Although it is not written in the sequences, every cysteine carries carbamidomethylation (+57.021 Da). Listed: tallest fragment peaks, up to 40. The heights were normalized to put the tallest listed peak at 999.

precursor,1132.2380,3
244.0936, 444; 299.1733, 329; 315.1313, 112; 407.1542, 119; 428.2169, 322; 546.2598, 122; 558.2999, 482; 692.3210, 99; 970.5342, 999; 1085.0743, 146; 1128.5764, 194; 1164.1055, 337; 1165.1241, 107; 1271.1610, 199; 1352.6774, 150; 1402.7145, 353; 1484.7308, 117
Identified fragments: [(244.0936, "internal-NE"), (299.1733, "b3"), (315.1313, "internal-ANE"), (407.1542, "internal-NEY"), (428.2169, "b4"), (558.2999, "y5"), (692.3210, "b6"), (970.5342, "y9"), (1085.0743, "y20(2+)"), (1128.5764, "y21(2+)"), (1164.1055, "y22(2+)"), (1402.7145, "y26(2+)")]
Ranked matches:
1. LANEYTYNVASPFLAAERGELDGIIEPANTR (confidence 0.90)
Molecular formula: C150H232N40O50 | Calculated monoisotopic mass: 3393.6841 Da | Error: +2.4 ppm | Intensity explained: 85% | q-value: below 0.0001 | Measured neutral mass: 3393.692 Da

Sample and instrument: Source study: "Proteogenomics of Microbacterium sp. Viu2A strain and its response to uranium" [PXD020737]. Material from Microbacterium sp. was analysed. The sample: strain: Viu2A. Digest: trypsin. MS used: Q Exactive HF.